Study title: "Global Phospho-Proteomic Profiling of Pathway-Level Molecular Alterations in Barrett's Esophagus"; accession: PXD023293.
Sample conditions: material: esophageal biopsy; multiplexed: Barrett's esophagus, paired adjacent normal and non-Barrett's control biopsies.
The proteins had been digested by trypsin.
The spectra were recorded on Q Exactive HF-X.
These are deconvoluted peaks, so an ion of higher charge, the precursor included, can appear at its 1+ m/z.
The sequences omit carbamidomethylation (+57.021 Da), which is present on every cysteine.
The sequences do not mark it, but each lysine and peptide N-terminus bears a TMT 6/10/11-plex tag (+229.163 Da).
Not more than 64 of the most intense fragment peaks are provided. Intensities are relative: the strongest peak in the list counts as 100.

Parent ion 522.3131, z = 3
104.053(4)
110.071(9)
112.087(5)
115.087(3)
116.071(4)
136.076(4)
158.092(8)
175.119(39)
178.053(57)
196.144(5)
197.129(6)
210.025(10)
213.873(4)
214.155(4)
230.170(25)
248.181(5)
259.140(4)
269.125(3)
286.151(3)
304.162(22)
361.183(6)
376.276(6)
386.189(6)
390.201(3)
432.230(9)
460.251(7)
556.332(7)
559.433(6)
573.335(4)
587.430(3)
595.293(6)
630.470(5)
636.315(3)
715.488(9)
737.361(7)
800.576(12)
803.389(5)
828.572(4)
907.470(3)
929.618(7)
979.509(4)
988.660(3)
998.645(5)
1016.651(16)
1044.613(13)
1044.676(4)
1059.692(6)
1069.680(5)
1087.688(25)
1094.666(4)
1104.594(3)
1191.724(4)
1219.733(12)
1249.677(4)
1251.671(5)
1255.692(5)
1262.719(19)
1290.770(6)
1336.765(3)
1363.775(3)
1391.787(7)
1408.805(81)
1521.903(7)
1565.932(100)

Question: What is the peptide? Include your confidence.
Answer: KAGITSAMATR [99%]

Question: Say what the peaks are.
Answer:
- 104.05: immonium M
- 112.09: immonium R-NH3
- 158.09: y1-NH3
- 175.12: y1
- 230.17: whole tag
- 259.14: y2-NH3
- 559.43: a1
- 587.43: b1
- 630.47: a2
- 636.32: y6
- 715.49: b3
- 737.36: y7
- 800.58: a4
- 828.57: b4
- 907.47: y9
- 929.62: b5
- 988.66: a6
- 998.65: b6-H2O
- 1016.65: b6
- 1059.69: a7
- 1069.68: b7-H2O
- 1087.69: b7

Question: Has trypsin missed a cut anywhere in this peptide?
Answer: Cleavage was missed after K1, for a total of 1.

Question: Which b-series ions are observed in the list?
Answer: b1, b3, b4, b5, b6 and b7.